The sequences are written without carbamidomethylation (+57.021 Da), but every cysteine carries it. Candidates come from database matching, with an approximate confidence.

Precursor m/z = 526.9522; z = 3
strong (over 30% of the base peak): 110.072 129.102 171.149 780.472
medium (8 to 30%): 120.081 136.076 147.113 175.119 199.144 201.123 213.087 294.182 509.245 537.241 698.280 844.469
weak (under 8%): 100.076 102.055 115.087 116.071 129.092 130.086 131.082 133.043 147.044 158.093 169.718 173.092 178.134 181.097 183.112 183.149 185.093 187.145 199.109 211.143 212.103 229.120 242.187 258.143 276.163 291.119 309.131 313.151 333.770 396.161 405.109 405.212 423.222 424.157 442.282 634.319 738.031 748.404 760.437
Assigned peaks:
- a_2, 171.149
- H immonium, 110.072
- y_8-CH4SO, 780.472
- b_2, 199.144
- y_8, 844.469
- y_1, 175.119
- int. GNH, 309.131
- y_12^2, 634.319
- y_1-NH3, 158.093
- int. DGNH, 424.157
Candidates, best first: {"VVLDGNHPLAGM[+15.9949]ALR": "90%"}
Elemental formula: C68H115N21O20S
Precursor mass error: -0.0 ppm
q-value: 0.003
Residues the ladder does not order: D4-H7, P8-L14

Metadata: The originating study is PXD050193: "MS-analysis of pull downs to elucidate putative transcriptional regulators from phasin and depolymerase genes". Derived from Cupriavidus necator H16. Sample conditions: strain: Re2058/pCB113 (derived from H16); material: promoter pull-down eluate from crude protein extract; medium: mineral salts medium with canola oil and urea; treatment: promoter DNA pull-down. Protein digestion was performed with trypsin. Instrument for these spectra: Q Exactive HF. Multiply charged fragments may be listed at their singly charged m/z, since the data were charge-deconvoluted.